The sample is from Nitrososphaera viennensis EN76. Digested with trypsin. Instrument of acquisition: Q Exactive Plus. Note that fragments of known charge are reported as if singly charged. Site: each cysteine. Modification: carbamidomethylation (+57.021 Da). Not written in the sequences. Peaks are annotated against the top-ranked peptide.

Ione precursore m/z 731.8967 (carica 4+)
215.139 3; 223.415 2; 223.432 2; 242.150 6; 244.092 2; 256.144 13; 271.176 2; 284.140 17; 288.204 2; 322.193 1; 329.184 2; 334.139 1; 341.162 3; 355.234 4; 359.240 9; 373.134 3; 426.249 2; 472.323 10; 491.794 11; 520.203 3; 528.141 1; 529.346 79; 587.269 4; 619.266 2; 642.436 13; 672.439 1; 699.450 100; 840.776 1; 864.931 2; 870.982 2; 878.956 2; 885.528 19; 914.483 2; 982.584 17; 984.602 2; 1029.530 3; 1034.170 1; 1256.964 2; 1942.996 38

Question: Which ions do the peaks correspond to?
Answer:
- 288.20: y2
- 359.24: y3
- 472.32: y4
- 529.35: y5
- 642.44: y6
- 699.45: y7
- 885.53: y8
- 982.58: y9
- 491.79: y9^2
- 215.14: b2
- 329.18: b3
- 587.27: b5
- 1029.53: b8
- 878.96: b15^2
- 914.48: b16^2
- 1943.00: b17
- 271.18: y2-NH3
- 242.15: internal GIA
- 244.09: internal NE
- 256.14: internal PW-CO
- 284.14: internal PW
- 334.14: internal FAD
- 341.16: internal PWG
- 355.23: internal LGIA
- 373.13: internal NEE

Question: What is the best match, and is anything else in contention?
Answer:
* TLNEEWKKPVVVFADADPWGLGIALR - very strong, 99%

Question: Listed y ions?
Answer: y2, y3, y4, y5, y6, y7, y8 and y9.

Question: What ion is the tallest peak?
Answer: Peak m/z 699.450 -> y7: the last 7 residues (GLGIALR), charge 1+.

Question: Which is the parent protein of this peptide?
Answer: DNA topoisomerase (ATP-hydrolyzing) (top6A, A0A060HVM6), residues 236 to 261.

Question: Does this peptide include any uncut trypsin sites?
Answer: After K7; 1 in total.